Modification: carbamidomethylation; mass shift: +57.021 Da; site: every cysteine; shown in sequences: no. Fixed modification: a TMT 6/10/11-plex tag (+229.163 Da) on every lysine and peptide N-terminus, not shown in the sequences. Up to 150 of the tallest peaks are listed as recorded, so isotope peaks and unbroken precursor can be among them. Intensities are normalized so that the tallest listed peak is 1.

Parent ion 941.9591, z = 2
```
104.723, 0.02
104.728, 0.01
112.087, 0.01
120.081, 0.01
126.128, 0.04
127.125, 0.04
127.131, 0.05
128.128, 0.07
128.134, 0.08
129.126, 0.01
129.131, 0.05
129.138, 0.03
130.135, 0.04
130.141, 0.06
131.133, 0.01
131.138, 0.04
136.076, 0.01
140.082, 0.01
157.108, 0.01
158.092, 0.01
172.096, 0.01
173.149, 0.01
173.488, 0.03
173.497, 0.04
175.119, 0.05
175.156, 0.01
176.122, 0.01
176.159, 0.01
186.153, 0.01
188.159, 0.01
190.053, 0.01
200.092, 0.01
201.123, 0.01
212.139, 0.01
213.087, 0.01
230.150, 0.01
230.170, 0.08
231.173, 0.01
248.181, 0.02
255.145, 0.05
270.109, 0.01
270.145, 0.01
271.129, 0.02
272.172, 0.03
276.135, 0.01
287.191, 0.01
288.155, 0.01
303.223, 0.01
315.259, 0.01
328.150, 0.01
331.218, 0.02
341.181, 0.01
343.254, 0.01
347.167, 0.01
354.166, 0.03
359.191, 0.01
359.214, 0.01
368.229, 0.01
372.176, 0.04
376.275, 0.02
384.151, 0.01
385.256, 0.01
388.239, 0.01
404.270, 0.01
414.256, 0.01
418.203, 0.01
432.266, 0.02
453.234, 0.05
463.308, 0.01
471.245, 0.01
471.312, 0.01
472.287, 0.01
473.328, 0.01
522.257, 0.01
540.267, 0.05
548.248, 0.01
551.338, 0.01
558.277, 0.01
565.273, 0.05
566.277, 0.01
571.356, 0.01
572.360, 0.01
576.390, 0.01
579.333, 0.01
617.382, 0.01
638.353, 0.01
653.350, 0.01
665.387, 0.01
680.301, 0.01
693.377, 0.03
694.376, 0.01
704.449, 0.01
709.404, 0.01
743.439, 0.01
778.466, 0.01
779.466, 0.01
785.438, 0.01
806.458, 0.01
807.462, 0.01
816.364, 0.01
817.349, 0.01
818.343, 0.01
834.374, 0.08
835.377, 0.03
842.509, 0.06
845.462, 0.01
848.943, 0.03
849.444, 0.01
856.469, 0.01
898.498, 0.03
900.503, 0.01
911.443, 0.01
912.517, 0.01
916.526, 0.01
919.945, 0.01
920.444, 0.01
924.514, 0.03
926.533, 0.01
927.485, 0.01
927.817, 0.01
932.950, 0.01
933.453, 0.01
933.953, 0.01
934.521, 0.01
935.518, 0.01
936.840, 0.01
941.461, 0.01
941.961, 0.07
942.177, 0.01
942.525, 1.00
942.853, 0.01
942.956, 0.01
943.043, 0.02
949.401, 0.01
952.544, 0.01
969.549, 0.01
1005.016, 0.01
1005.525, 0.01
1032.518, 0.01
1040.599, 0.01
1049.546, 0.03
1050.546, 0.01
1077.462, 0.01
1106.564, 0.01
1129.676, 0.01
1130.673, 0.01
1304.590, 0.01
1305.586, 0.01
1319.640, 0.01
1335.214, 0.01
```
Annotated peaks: 230.170: whole tag; 128.134: reporter ion; 834.374: y7; 941.961: parent(2+); 128.128: reporter ion; 130.141: reporter ion; 565.273: y4; 175.119: y1; 127.131: reporter ion; 129.131: reporter ion; 131.138: reporter ion; 130.135: reporter ion; 127.125: reporter ion; 126.128: reporter ion; 1049.546: b7; 693.377: b4; 129.138: reporter ion; 835.377: y7+i; 331.218: b1; 432.266: b2; 1050.546: b7+i; 694.376: b4+i; 806.458: b5; 566.277: y4+i; 933.453: parent-17(2+); 579.333: b3; 934.521: b6; 303.223: a1; 551.338: a3; 817.349: y7-17; 778.466: a5; 120.081: immonium F; 158.092: y1-17; 949.401: y8; 807.462: b5+i; 1106.564: b8; 112.087: immonium R-17; 404.270: a2; 935.518: b6+i; 1032.518: b7-17; 231.173: whole tag+i; 270.109: internal DGP; 680.301: y5; 157.108: y1-18; 1305.586: y11+i; 414.256: b2-18; 779.466: a5+i; 418.203: y3; 816.364: y7-18; 1077.462: y9; 933.953: parent-17(2+)+i; 932.950: parent-18(2+); 548.248: y4-17; 1304.590: y11; 176.122: y1+i; 131.133: reporter ion; 129.126: reporter ion
Plausible peptides:
1. TTFNIQDGPDFQDR: secure
Modified residues: only the fixed ones
Elemental formula: C79[13C]4H124N21[15N]O28
Calculated monoisotopic mass: 1881.9060 Da
Precursor mass error: -1.2 ppm
Intensity explained: 37%
Precursor neutral mass: 1881.904 Da
Cleavage: one end was not made by the enzyme
Order taken from the database: Q12-D13

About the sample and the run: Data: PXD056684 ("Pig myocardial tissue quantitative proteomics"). Derived from Sus scrofa domesticus. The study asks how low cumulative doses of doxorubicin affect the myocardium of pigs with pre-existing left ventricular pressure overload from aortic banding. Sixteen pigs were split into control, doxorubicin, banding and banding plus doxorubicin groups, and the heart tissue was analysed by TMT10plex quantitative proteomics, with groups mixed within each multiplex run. For digestion, trypsin was used. Mass spectrometer: Orbitrap Fusion. Fragmentation method: HCD.